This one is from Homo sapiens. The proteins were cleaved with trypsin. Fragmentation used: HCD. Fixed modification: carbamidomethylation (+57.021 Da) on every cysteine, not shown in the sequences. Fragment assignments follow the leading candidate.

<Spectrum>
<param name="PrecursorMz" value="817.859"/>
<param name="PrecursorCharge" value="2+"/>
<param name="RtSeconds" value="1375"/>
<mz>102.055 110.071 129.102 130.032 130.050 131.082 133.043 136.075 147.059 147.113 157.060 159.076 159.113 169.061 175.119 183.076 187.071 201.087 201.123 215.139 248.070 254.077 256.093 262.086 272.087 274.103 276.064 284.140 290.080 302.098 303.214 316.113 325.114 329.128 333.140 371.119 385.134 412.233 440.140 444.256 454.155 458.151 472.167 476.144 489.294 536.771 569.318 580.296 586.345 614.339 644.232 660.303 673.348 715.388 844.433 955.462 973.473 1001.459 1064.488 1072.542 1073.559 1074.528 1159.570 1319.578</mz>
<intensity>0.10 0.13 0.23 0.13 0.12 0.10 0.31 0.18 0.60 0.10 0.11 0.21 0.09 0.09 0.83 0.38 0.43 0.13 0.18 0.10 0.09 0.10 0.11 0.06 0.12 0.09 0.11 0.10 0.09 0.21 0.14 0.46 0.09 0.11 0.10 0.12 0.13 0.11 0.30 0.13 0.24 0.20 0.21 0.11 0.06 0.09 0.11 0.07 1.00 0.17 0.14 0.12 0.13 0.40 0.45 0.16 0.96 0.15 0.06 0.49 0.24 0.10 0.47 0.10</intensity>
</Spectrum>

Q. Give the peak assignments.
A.
m/z 175.119: y1 +R
m/z 303.214: y2 +K
m/z 489.294: y3 +W
m/z 586.345: y4 +P
m/z 715.388: y5 +E
m/z 844.433: y6 +E
m/z 973.473: y7 +E
m/z 1072.542: y8 +V
m/z 536.771: y8++
m/z 1159.570: y9 +S
m/z 580.296: y9++
m/z 660.303: y10++ +C
m/z 130.050: b1 +(+42.01)-S
m/z 201.087: b2 +A
m/z 316.113: b3 +D
m/z 476.144: b4 +C
m/z 569.318: y4-NH3
m/z 955.462: y7-H2O
m/z 183.076: b2-H2O
m/z 644.232: b6-H2O
m/z 102.055: a1
m/z 159.076: AD-CO internal
m/z 187.071: AD internal
m/z 248.070: CS internal
m/z 276.064: DC internal
m/z 284.140: PW internal
m/z 412.233: PWK internal
m/z 133.043: imm. C(cam)

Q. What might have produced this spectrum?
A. (+42.01)-SADCSVEEEPWKR [very high, 99%]

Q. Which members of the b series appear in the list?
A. b1, b2, b3 and b4.

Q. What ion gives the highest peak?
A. m/z 586.345 is y4: the last 4 residues (PWKR), charge 1+.